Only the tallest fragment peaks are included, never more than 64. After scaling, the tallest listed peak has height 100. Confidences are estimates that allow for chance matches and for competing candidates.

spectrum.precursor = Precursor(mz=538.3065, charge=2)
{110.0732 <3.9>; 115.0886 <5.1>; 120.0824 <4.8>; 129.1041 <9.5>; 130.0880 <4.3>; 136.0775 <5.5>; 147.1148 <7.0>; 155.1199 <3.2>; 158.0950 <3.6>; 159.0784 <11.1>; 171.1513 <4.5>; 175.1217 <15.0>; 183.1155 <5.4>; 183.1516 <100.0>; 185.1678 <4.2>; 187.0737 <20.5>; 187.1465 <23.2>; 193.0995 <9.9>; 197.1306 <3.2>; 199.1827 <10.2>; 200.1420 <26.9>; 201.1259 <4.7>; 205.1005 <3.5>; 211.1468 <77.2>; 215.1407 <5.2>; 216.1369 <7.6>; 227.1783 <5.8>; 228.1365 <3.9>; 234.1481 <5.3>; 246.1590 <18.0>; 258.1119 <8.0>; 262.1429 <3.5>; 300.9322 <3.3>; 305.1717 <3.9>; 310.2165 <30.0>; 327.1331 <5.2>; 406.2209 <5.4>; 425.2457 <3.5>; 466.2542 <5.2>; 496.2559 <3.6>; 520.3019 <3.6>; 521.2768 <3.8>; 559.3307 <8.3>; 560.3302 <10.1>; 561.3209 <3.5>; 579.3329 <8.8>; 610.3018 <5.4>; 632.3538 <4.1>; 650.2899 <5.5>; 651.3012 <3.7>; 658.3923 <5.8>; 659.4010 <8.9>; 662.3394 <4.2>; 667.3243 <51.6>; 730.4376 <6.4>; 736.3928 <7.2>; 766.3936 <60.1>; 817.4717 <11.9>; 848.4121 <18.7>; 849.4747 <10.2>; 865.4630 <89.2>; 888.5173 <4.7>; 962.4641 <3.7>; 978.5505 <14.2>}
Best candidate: PIVVGNTYGR
Certainty: very high
Runners-up: nothing close
Molecular formula: C48H78N14O14
Calculated monoisotopic mass: 1074.5822 Da
Ions assigned: y_1 175.1217; y_4 496.2559; y_5 610.3018; y_6 667.3243; y_7 766.3936; y_8 865.4630; y_9 978.5505; b_2 211.1468; b_3 310.2165; y_1-NH3 158.0950; a_2 183.1516; imm. Y 136.0775

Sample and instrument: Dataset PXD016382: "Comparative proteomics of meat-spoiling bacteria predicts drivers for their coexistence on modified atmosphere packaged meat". Sample conditions: material: bacterial cells; medium: meat simulation medium; time: exponential growth phase. The proteins underwent trypsin digestion. Instrument used: Q Exactive HF-X. Fragmentation used: HCD.